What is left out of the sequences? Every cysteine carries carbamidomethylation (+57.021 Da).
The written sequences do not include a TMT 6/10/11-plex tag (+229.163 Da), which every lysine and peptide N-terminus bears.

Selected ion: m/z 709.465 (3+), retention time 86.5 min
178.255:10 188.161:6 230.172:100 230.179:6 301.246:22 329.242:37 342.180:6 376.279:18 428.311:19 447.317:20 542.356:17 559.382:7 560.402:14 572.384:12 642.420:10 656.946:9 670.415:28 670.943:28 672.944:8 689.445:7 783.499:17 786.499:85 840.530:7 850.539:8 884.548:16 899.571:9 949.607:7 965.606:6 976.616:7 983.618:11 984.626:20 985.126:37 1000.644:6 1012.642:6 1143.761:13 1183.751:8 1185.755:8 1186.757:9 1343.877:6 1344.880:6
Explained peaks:
mz,ion
376.279,y1 +K
447.317,y2 +A
560.402,y3 +I
689.445,y4 +E
786.499,y5 +P
1143.761,y6 +K
572.384,y6²⁺
1343.877,y8 +TV
899.571,y12²⁺
329.242,b1 +V
428.311,b2 +V
542.356,b3 +N
670.415,b4 +Q
783.499,b5 +I
884.548,b6 +T
983.618,b7 +V
670.943,b8²⁺ +K
840.530,b11²⁺ +PEI
965.606,b7-H2O
301.246,a1
642.420,a4
342.180,int VNQ
230.172,whole tag
1344.880,y8 M+1
Peptide candidates:
1) VVNQITVKPEIAK (very strong, 99%)
Modifications: only the fixed ones; Intensity explained: 76%; Cleavages seen: 12 of 12; Protein: Quinolinate synthase (nadA, B8FY93); Precursor neutral mass: 2125.373 Da

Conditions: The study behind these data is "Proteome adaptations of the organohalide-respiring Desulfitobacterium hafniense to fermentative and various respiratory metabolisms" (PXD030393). The sample originates from Desulfitobacterium hafniense DCB-2. Conditions of this sample: strain: DCB-2; material: cells; extract: OFF-Gel peptide fraction; fraction: 11. Digestion enzyme: trypsin. The instrument was Orbitrap Fusion Lumos, and the fragmentation method was HCD.